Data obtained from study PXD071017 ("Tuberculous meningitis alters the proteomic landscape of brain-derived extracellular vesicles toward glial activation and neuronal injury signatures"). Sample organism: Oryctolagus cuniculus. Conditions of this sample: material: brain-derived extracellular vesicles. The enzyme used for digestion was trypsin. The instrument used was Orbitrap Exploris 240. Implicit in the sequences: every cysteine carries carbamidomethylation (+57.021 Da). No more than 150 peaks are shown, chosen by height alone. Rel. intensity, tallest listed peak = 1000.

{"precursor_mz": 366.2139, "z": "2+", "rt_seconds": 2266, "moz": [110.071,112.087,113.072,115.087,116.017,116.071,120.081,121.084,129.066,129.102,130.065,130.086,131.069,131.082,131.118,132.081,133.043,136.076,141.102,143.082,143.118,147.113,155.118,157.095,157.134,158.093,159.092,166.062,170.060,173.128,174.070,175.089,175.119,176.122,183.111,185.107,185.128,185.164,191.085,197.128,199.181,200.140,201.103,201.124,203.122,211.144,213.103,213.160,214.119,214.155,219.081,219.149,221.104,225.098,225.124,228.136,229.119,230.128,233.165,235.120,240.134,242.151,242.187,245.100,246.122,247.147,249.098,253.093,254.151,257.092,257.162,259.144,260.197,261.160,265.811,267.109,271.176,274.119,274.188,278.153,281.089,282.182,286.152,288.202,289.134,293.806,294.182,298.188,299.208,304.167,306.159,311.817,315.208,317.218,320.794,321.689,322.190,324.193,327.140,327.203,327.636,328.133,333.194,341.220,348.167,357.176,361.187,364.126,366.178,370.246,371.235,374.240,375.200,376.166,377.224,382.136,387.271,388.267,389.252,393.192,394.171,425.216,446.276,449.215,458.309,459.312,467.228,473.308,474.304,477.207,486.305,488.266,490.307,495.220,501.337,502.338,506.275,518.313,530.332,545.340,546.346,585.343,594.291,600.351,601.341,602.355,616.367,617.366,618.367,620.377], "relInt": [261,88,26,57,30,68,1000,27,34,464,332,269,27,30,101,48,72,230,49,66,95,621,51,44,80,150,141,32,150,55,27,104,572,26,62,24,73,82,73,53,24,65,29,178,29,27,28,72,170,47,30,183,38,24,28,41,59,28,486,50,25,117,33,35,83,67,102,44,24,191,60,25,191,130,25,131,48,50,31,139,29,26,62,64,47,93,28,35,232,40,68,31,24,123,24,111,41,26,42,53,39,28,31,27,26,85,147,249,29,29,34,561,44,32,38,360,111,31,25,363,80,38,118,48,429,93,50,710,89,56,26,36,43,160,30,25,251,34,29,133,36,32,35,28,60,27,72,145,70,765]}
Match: AAMAVLR (0.90)
Modified residues: none | Chemical formula: C31H58N10O8S | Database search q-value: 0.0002 | Protein match: Heme oxygenase 2 (HMOX2, P43242) | Species: Oryctolagus cuniculus | Neutral mass: 730.413 Da | Order taken from the database: none
Fragment ions:
175.119  y1
288.202  y2
387.271  y3
458.309  y4
143.082  b2
274.119  b3
158.093  y1-NH3
271.176  y2-NH3
370.246  y3-NH3
115.087  a2
112.087  immonium R-NH3
176.122  y1 13C
459.312  y4 13C
Probably mixed in: EHDLVLSMR (3+, m/z 367.19): b2 267.109, y2 306.159, b3 382.136, y3 393.192, b4 495.220, y4 506.275, b5 594.291